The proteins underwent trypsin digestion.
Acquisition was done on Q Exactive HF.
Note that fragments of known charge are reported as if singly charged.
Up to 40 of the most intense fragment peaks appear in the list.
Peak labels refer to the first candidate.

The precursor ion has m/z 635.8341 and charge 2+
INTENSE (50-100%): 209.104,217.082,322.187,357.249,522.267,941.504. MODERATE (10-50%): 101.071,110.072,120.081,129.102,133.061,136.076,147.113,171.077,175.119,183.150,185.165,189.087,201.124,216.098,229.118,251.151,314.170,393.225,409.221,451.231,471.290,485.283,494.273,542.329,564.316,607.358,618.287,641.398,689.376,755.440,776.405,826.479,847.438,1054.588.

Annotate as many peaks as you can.
147.113 (y1); 357.249 (y3); 471.290 (y4); 542.329 (y5); 641.398 (y6); 755.440 (y7); 826.479 (y8); 941.504 (y9); 1054.588 (y10); 217.082 (b2); 129.102 (y1-H2O); 189.087 (a2)

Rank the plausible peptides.
TDIDANVANPLK 99%

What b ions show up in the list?
b2.

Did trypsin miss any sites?
No.